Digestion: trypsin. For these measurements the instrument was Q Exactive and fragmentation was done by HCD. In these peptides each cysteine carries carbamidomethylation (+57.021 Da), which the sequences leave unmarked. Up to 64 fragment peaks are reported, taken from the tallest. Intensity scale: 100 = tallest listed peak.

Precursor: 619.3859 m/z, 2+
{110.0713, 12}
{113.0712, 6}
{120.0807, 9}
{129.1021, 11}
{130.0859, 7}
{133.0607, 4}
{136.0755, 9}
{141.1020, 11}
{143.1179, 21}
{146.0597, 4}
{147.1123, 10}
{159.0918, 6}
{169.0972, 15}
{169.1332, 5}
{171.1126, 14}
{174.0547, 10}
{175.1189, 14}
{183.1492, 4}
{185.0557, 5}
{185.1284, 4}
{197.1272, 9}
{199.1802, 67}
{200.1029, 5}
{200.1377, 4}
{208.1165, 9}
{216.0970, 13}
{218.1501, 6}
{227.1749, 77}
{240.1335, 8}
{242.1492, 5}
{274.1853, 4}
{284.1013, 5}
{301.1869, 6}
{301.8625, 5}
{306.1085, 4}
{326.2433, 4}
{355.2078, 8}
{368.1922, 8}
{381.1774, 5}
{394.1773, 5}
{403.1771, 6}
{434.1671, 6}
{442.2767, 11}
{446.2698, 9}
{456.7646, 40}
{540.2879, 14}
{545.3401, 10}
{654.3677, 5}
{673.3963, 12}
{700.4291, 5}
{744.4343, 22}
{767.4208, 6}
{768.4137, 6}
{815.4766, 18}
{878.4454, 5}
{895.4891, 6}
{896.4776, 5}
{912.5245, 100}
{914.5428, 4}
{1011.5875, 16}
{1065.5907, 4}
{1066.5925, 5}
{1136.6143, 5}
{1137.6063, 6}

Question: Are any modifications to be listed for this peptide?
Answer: The answer is no.

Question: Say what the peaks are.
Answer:
y9 912.5245
b2 227.1749
a2 199.1802
y9^2 456.7646
y7 744.4343
internal AV-CO 143.1179
y8 815.4766
y10 1011.5875
internal PA 169.0972
internal AV 171.1126
y1 175.1189
y6 673.3963
internal PA-CO 141.1020
y5 545.3401
y4 446.2698
internal VP 197.1272
internal PAAQ 368.1922
internal PAA 240.1335
y9-NH3 895.4891
internal VP-CO 169.1332
internal AQ 200.1029
b3 326.2433
y2 274.1853

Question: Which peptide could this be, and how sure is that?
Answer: IIVPAAQVTAVR
Probability correct: 0.99

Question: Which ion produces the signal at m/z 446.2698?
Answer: m/z 446.2698 is y4: the last 4 residues (TAVR), charge 1+.

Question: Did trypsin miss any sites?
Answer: Zero.

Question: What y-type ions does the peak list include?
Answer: y1, y2, y4, y5, y6, y7, y8, y9 and y10.